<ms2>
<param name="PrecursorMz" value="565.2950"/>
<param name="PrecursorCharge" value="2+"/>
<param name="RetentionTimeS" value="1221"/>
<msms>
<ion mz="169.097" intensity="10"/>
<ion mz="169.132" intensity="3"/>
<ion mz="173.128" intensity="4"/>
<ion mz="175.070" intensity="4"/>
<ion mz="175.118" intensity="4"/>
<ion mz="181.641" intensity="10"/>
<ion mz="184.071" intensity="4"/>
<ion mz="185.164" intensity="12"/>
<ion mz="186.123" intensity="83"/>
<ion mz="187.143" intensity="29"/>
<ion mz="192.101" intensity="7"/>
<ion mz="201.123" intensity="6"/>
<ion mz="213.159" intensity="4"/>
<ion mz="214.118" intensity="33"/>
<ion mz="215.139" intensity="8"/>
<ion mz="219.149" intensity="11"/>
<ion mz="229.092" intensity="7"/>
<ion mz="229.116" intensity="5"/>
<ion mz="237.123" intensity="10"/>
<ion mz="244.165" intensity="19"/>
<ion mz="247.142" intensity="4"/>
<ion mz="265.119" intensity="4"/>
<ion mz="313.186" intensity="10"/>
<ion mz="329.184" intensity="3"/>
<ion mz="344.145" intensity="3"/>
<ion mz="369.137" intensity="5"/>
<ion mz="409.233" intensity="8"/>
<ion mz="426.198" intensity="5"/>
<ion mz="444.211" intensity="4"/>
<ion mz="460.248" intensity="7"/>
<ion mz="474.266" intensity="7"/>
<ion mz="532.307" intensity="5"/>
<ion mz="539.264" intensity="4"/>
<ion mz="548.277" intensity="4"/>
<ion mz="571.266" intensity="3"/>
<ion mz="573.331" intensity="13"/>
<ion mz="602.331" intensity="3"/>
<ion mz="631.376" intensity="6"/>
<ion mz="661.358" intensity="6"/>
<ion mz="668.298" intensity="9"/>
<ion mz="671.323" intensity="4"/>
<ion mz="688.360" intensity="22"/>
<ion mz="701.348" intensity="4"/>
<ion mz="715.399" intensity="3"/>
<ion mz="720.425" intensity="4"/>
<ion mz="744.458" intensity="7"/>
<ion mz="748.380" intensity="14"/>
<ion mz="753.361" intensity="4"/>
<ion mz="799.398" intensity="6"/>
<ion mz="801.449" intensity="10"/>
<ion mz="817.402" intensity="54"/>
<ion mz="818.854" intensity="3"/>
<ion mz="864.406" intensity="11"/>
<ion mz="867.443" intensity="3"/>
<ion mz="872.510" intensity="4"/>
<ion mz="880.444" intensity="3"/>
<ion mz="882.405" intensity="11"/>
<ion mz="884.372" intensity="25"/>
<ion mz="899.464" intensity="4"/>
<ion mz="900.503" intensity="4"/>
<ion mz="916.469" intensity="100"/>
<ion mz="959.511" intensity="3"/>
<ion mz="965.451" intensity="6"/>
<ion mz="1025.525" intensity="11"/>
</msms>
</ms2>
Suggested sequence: NVVEDINQAK (confidence 0.99)
Elemental formula: C47H80N14O18 | Precursor mass error: -1.8 ppm | Intensity explained: 49% | Bonds covered: 5 of 9 | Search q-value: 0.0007 | Observed mass: 1128.575 Da | Residues whose order the peaks leave open: N1-V2, N7-K10
Peaks accounted for: 186.123 = a2, 201.123 = y2-NH3, 214.118 = b2, 229.116 = int VE, 313.186 = b3, 329.184 = y3-NH3, 344.145 = int VED, 460.248 = y4, 573.331 = y5, 688.360 = y6, 799.398 = y7-H2O, 817.402 = y7, 916.469 = y8

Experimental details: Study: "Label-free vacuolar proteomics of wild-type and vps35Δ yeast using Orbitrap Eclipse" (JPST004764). Material from Saccharomyces cerevisiae was analysed. The sample: strain: BY4741; material: isolated vacuoles; genotype: vps35 deletion; time: stationary phase. Digestion enzyme: trypsin. Instrument: Orbitrap Eclipse (fragmentation by HCD).